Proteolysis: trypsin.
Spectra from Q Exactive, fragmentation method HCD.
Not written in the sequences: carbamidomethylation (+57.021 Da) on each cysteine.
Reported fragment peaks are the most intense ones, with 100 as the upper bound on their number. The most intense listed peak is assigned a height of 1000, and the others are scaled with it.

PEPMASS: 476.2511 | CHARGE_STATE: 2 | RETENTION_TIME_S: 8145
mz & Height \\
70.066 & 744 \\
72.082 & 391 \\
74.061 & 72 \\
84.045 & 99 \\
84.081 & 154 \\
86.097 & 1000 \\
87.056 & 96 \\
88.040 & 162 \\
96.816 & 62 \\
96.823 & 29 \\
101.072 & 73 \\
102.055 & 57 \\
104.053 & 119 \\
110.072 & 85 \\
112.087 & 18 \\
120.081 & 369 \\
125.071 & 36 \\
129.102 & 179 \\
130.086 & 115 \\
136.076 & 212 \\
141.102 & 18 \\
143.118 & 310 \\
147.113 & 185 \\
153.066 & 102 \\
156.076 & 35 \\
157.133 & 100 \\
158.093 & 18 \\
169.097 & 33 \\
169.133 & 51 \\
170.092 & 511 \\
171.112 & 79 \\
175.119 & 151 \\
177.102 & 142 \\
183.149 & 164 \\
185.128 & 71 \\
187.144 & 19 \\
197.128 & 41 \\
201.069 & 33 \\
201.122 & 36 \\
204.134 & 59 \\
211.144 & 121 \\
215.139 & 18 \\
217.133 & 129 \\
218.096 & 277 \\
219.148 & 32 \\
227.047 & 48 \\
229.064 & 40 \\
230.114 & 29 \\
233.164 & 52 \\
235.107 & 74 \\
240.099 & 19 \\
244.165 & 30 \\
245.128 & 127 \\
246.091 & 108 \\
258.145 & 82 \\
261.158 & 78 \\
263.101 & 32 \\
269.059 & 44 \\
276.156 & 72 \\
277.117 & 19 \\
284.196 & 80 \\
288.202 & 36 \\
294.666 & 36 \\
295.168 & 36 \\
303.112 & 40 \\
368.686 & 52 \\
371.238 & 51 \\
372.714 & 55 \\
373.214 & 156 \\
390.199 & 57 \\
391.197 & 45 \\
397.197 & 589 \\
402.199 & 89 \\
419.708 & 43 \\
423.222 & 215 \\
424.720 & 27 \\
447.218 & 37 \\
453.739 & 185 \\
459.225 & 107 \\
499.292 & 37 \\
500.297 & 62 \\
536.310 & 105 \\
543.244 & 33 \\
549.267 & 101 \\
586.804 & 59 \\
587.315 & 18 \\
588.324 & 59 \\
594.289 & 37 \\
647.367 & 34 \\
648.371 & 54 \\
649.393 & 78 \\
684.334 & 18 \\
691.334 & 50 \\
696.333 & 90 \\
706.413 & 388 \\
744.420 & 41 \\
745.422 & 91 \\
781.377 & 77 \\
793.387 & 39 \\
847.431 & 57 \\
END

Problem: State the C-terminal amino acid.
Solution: That is lysine (K).

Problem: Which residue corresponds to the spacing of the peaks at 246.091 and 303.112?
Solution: The residue mass of glycine (G) is 57.021, which matches the gap of 57.021.

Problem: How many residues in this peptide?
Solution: Number of residues: 8.

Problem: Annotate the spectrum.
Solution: 147.113 y1 +K, 276.156 y2 +E, 423.222 y3 +F, 536.310 y4 +I, 649.393 y5 +L, 706.413 y6 +G, 246.091 b2 +NM, 303.112 b3 +G, 129.102 y1-H2O, 130.086 y1-NH3, 258.145 y2-H2O, 229.064 b2-NH3, 87.056 a1, 218.096 a2, 284.196 internal-GLI, 390.199 internal-IFE, 84.045 Imm-E-H2O, 84.081 Imm-K-NH3, 86.097 Imm-L/I, 102.055 Imm-E, 104.053 Imm-M, 120.081 Imm-F

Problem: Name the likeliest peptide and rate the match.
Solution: NMGLIFEK - very strong, 99%

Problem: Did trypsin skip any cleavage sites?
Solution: Missed cleavages: none.

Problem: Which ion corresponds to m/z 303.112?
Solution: m/z 303.112 is assigned as b3, that is, the first 3 residues (NMG), charge 1+.

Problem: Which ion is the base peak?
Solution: The peak at m/z 86.097 is Imm-L/I: the immonium ion of leucine or isoleucine.